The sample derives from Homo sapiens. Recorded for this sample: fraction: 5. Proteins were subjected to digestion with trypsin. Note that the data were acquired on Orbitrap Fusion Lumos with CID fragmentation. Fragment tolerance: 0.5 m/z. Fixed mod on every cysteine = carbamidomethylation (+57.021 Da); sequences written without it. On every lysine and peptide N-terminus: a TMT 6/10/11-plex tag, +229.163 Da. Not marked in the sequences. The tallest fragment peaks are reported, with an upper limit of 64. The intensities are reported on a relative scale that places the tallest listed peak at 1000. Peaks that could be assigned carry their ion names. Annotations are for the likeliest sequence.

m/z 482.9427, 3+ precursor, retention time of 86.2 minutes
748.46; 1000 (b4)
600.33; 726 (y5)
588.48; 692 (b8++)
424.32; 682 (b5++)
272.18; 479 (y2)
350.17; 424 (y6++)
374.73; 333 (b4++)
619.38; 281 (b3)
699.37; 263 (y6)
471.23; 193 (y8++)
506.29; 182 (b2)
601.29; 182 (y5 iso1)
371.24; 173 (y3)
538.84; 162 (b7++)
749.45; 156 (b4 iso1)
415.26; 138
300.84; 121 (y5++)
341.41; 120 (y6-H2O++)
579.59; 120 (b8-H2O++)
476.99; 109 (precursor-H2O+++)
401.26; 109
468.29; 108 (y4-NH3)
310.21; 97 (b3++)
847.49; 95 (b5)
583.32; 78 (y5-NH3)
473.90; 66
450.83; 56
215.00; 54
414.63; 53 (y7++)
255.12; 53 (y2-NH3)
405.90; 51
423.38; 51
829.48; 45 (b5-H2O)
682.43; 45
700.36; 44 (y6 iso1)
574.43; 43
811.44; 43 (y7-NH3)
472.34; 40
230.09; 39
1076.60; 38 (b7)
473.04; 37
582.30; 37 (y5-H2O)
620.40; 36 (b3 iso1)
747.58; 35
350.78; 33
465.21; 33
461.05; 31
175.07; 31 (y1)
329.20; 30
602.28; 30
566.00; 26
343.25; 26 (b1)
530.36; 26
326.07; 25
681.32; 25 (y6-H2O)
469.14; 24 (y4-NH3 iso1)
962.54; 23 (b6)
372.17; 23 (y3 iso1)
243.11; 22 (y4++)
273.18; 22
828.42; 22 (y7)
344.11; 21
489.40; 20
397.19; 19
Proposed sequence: IYLEVDNVPR 99%
Error: -1.3 ppm; Explained intensity: 87%; Source protein: Diacylglycerol kinase alpha (DGKA, P23743); Order taken from the database: none